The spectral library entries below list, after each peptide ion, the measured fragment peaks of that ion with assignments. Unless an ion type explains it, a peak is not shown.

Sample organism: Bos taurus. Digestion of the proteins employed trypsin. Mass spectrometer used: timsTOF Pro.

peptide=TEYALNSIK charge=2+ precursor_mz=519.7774
808.454(100%) "y7"
645.399(48%) "y6"
574.352(19%) "y5"
937.497(16%) "y8"
465.198(14%) "b4"
510.773(13%) "prec-18(2+)"
920.464(9%) "y8-17"
Certainty: confident, 98%

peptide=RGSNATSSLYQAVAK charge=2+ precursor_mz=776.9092
618.799(100%) "b12(2+)"
703.855(75%) "b14(2+)"
519.258(36%) "b10(2+)"
372.179(35%) "b8-18(2+)"
874.430(35%) "b9"
668.339(29%) "b13(2+)"
768.390(27%) "prec-17(2+)"
695.355(21%) "b14-17(2+)"
516.320(17%) "y5"
317.220(13%) "y3"
583.284(13%) "b11(2+)"
698.851(13%) "y14(2+)"
694.855(12%) "b14-18(2+)"
1236.591(10%) "b12"
Certainty: probable, 95%

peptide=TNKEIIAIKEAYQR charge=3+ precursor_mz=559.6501
666.322(100%) "y5"
667.376(97%) "y11(2+)"
731.427(93%) "y12(2+)"
554.305(92%) "prec-17(3+) 13C"
553.974(73%) "prec-17(3+)"
794.421(70%) "y6"
526.301(32%) "y13(3+) 13C"
602.858(26%) "y10(2+)"
525.968(24%) "y13(3+)"
397.710(23%) "y6(2+)"
883.525(21%) "b8"
770.445(21%) "b7"
537.281(19%) "y4"
454.255(16%) "y7(2+)"
648.311(15%) "y5-18"
473.237(14%) "b4"
466.242(11%) "y3"
658.869(10%) "y11-17(2+)"
699.403(9%) "b6"
649.299(8%) "y5-17"
385.726(7%) "b7(2+)"
546.313(7%) "y9(2+)"
427.257(7%) "internal-EIIA"
586.323(7%) "b5"
907.508(7%) "y7"
788.440(7%) "y13(2+)"
389.201(6%) "y6-17(2+)"
Certainty: confident, 99%

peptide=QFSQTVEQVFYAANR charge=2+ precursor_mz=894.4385
885.931(100%) "prec-17(2+)"
885.438(79%) "prec-18(2+)"
741.368(62%) "y6"
431.240(42%) "y4"
594.301(42%) "y5"
1097.539(23%) "y9"
360.205(21%) "y3"
821.389(21%) "y14-18(2+)"
673.329(13%) "b6-18"
491.223(12%) "b4"
830.415(11%) "y14(2+)"
840.445(11%) "y7"
473.216(9%) "b4-18"
713.355(9%) "y12(2+)"
968.492(8%) "y8"
674.323(8%) "b6-17"
Certainty: confident, 99%

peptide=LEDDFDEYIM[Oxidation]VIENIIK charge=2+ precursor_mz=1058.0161
616.368(100%) "y5"
864.331(90%) "b7"
735.281(77%) "b6"
487.326(69%) "y4"
975.552(66%) "y8"
1027.391(55%) "b8"
1088.637(48%) "y9"
729.449(45%) "y6"
828.521(41%) "y7"
260.201(36%) "y2"
1049.507(36%) "prec-17(2+)"
620.250(32%) "b5"
473.191(28%) "b4"
358.160(26%) "b3"
373.280(24%) "y3"
1048.999(21%) "prec-18(2+)"
592.262(18%) "a5"
1251.706(15%) "y10"
936.941(15%) "y15(2+)"
Certainty: confident, 99%